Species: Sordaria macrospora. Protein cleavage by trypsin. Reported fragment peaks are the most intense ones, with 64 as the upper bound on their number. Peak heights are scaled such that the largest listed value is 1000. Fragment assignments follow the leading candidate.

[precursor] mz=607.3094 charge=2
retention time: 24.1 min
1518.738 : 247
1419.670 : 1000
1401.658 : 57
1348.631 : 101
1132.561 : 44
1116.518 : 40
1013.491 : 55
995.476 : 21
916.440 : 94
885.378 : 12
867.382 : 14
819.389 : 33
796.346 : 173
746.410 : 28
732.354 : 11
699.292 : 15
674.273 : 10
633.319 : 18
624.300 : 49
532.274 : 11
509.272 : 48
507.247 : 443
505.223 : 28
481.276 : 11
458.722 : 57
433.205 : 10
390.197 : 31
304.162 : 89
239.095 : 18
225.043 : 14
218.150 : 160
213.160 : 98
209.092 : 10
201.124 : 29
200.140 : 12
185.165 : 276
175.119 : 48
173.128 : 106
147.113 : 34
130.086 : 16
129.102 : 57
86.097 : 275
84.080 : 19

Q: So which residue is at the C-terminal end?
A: That is lysine (K).

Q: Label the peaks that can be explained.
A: 147.113 -> y1 +K; 218.150 -> y2 +A; 390.197 -> y4 +GD; 505.223 -> y5 +N[Deamidated]; 732.354 -> y7 +NL; 819.389 -> y8 +S; 916.440 -> y9 +P; 458.722 -> y9²⁺; 1013.491 -> y10 +P; 507.247 -> y10²⁺; 201.124 -> b2 +SL; 129.102 -> y1-H2O; 130.086 -> y1-NH3; 200.140 -> y2-H2O; 995.476 -> y10-H2O; 173.128 -> a2; 509.272 -> PPSNL internal; 624.300 -> PPSNLN[Deamidated] internal; 84.080 -> imm(K-NH3); 86.097 -> imm(L/I)

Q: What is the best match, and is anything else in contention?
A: SLPPSNLN[Deamidated]GDAK - near certain

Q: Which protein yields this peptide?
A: TNT domain-containing protein (SMACR_01206, A0A8S8ZUK3), residues 172 to 183.

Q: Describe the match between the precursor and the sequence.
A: The m/z calculates to 607.3066, so the error is +4.6 ppm.

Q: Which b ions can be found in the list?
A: b2.

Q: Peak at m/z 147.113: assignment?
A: m/z 147.113 = y1; the last residue (K), charge 1+.